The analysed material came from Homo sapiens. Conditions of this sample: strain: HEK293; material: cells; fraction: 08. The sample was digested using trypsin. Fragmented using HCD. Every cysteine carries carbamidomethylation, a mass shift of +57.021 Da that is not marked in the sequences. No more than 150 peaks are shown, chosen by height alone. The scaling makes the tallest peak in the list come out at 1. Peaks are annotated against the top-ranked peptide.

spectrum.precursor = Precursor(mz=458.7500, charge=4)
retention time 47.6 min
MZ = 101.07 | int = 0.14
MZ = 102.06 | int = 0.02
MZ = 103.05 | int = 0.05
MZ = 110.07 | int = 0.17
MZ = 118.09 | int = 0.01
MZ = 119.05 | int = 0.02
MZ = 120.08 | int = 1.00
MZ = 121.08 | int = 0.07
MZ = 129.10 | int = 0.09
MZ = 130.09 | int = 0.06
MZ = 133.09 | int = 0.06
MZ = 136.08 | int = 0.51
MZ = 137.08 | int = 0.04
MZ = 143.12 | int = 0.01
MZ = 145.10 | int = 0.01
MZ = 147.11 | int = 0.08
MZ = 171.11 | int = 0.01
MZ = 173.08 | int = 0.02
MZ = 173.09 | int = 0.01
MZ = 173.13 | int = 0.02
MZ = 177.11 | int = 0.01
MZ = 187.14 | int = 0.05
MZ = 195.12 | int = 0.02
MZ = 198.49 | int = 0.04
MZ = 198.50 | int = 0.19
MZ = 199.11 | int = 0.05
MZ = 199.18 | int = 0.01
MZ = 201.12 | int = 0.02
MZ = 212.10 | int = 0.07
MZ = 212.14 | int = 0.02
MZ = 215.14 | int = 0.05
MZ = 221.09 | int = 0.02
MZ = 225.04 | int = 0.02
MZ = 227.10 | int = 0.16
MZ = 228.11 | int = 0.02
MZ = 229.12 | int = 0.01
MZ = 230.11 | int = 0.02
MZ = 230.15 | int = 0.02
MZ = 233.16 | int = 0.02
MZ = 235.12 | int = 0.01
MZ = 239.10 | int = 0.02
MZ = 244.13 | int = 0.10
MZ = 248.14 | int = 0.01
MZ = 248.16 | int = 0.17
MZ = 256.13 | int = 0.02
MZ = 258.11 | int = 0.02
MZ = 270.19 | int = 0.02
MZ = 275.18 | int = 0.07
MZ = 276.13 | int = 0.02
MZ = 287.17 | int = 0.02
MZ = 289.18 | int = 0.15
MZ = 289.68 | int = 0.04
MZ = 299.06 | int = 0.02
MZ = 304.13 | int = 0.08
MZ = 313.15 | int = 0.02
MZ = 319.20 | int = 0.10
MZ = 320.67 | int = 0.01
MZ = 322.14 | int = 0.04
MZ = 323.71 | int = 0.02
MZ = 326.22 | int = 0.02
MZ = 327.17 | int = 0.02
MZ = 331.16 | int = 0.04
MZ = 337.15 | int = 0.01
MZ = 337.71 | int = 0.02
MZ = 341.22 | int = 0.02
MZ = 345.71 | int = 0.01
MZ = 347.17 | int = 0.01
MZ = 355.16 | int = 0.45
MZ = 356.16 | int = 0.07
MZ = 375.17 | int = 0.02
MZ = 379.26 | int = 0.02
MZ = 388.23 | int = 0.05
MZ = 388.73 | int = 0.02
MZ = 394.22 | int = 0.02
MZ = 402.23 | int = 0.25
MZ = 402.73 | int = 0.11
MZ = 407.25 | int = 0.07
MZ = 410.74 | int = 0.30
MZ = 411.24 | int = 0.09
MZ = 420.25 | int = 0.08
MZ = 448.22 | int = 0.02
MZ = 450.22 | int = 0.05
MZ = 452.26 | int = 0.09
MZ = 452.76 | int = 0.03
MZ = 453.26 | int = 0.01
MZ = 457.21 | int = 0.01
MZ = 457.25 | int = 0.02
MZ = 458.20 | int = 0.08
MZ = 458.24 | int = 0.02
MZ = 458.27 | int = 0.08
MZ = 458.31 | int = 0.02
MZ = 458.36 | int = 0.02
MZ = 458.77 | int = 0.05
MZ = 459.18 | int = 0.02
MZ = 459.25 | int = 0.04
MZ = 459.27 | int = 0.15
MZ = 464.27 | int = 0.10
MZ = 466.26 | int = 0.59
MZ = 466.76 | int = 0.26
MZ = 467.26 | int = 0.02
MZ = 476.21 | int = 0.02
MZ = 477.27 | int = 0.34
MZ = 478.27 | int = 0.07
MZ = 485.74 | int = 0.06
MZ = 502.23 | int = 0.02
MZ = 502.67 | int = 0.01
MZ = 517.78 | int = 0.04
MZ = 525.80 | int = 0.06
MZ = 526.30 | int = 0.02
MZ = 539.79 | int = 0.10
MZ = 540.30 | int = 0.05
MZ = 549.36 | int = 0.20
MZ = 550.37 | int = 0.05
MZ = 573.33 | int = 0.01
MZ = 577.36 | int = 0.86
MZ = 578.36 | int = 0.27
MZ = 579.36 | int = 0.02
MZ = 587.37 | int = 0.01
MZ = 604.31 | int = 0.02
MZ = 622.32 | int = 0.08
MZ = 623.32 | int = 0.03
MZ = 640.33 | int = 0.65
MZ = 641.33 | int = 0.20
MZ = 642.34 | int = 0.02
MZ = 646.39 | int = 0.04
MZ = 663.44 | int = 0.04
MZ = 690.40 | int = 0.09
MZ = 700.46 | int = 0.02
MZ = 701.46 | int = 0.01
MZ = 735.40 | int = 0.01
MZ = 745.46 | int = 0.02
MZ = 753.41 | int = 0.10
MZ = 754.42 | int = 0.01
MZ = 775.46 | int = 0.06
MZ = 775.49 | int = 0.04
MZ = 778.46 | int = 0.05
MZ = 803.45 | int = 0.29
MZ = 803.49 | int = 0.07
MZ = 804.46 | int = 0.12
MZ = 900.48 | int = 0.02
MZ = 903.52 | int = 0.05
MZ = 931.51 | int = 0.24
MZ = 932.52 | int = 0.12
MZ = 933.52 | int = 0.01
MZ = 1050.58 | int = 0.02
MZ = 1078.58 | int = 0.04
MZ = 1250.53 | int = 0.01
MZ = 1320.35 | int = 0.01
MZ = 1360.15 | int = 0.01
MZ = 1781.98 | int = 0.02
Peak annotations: 147.11 -> y1 +K; 248.16 -> y2 +T; 319.20 -> y3 +A; 420.25 -> y4 +T; 477.27 -> y5 +G; 640.33 -> y6 +Y; 320.67 -> y6(2+); 753.41 -> y7 +L; 900.48 -> y8 +F; 270.19 -> b2 +RL; 407.25 -> b3 +H; 464.27 -> b4 +G; 577.36 -> b5 +L; 289.18 -> b5(2+); 337.71 -> b6(2+) +P; 803.45 -> b7 +E; 402.23 -> b7(2+); 931.51 -> b8 +Q; 466.26 -> b8(2+); 1078.58 -> b9 +F; 539.79 -> b9(2+); 129.10 -> y1-18; 130.09 -> y1-17; 230.15 -> y2-18; 622.32 -> y6-18; 735.40 -> y7-18; 195.12 -> b3-18(2+); 379.26 -> a3; 549.36 -> a5; 775.46 -> a7; 903.52 -> a8; 1050.58 -> a9; 143.12 -> internal GL-28; 145.10 -> internal TA-28; 171.11 -> internal GL; 173.09 -> internal TA; 199.11 -> internal PE-28; 212.10 -> internal GTA-18; 221.09 -> internal YG; 227.10 -> internal PE; 230.11 -> internal GTA; 248.14 -> internal QF-28; 258.11 -> internal EQ; 276.13 -> internal QF; 304.13 -> internal YGT-18; 322.14 -> internal YGT; 331.16 -> internal GTAT; 337.15 -> internal PEQ-18; 355.16 -> internal PEQ; 502.23 -> internal PEQF; 101.07 -> imm Q; 102.06 -> imm E; 110.07 -> imm H; 120.08 -> imm F; 136.08 -> imm Y; 121.08 -> imm F iso1; 137.08 -> imm Y iso1; 228.11 -> internal PE iso1; 289.68 -> b5(2+) iso1; 356.16 -> internal PEQ iso1; 402.73 -> b7(2+) iso1; 466.76 -> b8(2+) iso1; 467.26 -> b8(2+) iso2; 478.27 -> y5 iso1; 540.30 -> b9(2+) iso1; 550.37 -> a5 iso1; 578.36 -> b5 iso1; 579.36 -> b5 iso2; 623.32 -> y6-18 iso1; 641.33 -> y6 iso1; 642.34 -> y6 iso2; 754.42 -> y7 iso1; 804.46 -> b7 iso1; 932.52 -> b8 iso1; 933.52 -> b8 iso2
Best hit: RLHGLPEQFLYGTATK picked at isotope +1
Conf.: good
Lower-ranked matches: none
PTMs: none
Monoisotopic mass: 1829.9788 Da
Share of listed intensity explained: 77%
Precursor neutral mass: 1830.971 Da (M+1 peak)